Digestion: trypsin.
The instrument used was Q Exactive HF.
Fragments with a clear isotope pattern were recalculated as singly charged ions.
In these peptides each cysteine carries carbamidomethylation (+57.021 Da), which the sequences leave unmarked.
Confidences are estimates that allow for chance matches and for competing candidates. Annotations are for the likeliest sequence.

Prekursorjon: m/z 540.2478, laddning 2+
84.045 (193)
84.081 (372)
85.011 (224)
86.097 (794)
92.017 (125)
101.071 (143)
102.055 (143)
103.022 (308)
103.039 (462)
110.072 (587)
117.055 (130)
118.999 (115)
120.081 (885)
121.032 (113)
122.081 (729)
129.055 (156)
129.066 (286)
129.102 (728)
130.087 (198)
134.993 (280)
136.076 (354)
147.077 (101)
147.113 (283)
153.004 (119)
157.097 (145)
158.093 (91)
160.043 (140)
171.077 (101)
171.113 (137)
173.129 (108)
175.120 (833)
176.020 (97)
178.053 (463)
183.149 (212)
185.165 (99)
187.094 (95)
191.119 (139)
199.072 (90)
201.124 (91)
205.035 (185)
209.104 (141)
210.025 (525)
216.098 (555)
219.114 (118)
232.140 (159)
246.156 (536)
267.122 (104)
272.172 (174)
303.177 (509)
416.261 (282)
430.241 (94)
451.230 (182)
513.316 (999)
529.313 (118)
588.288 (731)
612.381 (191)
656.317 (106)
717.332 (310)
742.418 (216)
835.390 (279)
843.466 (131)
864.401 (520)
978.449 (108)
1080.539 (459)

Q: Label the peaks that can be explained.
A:
mz,ion
175.120,y1 +R
451.230,y3 +FE
588.288,y4 +H
717.332,y5 +E
864.401,y6 +F
978.449,y7 +N
216.098,b2 +TN
158.093,y1-NH3
199.072,b2-NH3
84.045,Imm-E-H2O
102.055,Imm-E
110.072,Imm-H
120.081,Imm-F

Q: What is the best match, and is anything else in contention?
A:
1) TNFEHFER (99%)